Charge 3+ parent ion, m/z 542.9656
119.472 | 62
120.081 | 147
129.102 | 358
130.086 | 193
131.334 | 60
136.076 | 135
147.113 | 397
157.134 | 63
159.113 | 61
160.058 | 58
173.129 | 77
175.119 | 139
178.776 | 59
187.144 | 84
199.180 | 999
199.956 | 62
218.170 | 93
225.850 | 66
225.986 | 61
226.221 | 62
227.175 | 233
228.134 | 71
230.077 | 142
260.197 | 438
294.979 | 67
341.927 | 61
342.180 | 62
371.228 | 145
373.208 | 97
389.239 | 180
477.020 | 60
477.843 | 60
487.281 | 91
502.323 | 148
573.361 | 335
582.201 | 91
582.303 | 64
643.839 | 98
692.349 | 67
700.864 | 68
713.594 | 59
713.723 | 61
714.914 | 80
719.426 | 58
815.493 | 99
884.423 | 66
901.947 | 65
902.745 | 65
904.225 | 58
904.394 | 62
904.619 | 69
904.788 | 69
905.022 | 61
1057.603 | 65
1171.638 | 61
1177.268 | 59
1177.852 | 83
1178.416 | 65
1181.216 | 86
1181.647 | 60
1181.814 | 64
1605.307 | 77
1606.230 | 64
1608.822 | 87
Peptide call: LLNDNNQK(+114.04)ALEIK
Certainty: very high, 99%
Also possible: none close
Formula: C69H119N21O24 | Calculated monoisotopic mass: 1625.8737 Da | Error: +0.8 ppm | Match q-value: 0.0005 | Protein match: Eukaryotic translation initiation factor 3 subunit C (NIP1, A0A0F7SM04) | Observed mass: 1625.875 Da | Order not shown by the fragments: N6-Q7
Ion assignments:
y1-H2O: 129.102
y1-NH3: 130.086
y1: 147.113
a2: 199.180
b2: 227.175
int. LN: 228.134
int. ND: 230.077
y2: 260.197
y3-H2O: 371.228
y3: 389.239
y4: 502.323
y5: 573.361
y10 2+: 643.839
y11-NH3 2+: 692.349
y11 2+: 700.864
y6: 815.493
y8: 1057.603
y9: 1171.638

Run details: In terms of species, the sample is from Phaffia rhodozyma. Conditions of this sample: strain: CBS 6938; material: cells; time: 12 h culture; extract: K-ε-GG ubiquitin remnant peptide enrichment. Cleavage enzyme: trypsin. Instrument: Q Exactive HF-X (fragmentation by HCD).